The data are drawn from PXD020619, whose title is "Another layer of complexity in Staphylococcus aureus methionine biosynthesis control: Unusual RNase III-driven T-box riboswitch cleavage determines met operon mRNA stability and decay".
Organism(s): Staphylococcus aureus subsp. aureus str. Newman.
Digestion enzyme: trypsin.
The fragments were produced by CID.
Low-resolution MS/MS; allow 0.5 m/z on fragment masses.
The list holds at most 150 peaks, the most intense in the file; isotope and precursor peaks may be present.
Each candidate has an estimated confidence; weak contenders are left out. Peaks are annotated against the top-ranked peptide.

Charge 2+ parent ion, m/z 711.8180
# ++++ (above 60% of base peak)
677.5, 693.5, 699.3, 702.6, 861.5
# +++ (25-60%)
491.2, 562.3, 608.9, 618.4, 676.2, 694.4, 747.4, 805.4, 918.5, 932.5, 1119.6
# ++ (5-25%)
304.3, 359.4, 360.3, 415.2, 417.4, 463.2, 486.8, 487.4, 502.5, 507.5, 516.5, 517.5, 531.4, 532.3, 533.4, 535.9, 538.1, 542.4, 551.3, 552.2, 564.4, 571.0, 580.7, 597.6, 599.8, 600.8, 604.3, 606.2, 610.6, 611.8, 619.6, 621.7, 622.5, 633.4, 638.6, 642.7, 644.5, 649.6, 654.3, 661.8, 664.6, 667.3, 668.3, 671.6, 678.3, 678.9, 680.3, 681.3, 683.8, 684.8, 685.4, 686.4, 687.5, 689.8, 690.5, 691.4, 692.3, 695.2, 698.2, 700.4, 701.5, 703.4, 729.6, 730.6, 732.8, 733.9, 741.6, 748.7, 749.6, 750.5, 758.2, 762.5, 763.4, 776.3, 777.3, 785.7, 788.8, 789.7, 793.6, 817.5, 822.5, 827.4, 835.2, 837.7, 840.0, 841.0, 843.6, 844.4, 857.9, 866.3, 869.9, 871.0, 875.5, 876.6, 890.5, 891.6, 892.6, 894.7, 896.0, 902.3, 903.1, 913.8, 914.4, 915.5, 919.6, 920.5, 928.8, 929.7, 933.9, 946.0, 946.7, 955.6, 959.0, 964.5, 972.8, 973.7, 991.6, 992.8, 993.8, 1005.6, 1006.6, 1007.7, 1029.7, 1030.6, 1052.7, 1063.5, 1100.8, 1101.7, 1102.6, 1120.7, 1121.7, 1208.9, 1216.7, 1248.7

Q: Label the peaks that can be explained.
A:
- y2, 304.3
- b3, 360.3
- y3, 417.4
- a4, 463.2
- b4, 491.2
- y4, 531.4
- y9 2+, 532.3
- b5, 562.3
- y5, 618.4
- precursor-H2O 2+, 702.6
- y6, 747.4
- b7, 805.4
- y7-NH3, 844.4
- y7, 861.5
- b8-NH3, 875.5
- y8, 932.5
- y9, 1063.5
- b10, 1119.6
- b10 M+1, 1120.7
- b11, 1248.7

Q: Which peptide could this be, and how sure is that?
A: [Gln->pyro-Glu]-QTFMANESNIER
Posterior probability: 0.99